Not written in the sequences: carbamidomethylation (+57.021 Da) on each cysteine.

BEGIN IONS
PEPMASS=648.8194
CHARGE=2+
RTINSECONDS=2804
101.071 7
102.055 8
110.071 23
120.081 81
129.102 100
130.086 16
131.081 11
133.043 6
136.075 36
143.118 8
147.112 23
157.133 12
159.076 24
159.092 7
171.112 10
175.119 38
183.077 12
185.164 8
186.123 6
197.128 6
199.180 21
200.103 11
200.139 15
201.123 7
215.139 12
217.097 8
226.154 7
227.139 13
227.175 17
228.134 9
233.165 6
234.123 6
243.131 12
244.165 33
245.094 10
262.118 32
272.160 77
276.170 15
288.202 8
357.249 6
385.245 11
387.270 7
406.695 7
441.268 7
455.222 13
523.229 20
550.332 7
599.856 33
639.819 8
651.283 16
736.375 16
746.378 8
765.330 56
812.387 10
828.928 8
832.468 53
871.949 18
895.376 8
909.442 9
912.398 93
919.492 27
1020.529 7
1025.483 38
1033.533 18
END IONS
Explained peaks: 101.07 -> Q immonium, 120.08 -> F immonium, 131.08 -> a2, 133.04 -> C(cam) immonium, 159.08 -> b2, 175.12 -> y1, 199.18 -> internal LL-CO, 227.18 -> internal LL, 234.12 -> internal FN-CO, 244.17 -> a3, 262.12 -> internal FN, 272.16 -> b3, 276.17 -> y2, 357.25 -> a4, 385.25 -> b4, 523.23 -> y4, 639.82 -> precursor-H2O 2+, 651.28 -> y5, 765.33 -> y6, 895.38 -> y7-NH3, 912.40 -> y7, 1025.48 -> y8
ID: SALLFNQSCTR, probability 99%
Formula: C54H89N17O18S
Share of listed intensity explained: 49%
Bonds covered: 8 of 10
Protein match: Tether containing UBX domain for GLUT4 (100113923, A0A7M7H6K3)
Location: 293-303
Residues whose order the peaks leave open: S1-A2, S8-C9

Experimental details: The sample analysed here came from Nasonia vitripennis. enzyme=trypsin. MS used: Q Exactive HF.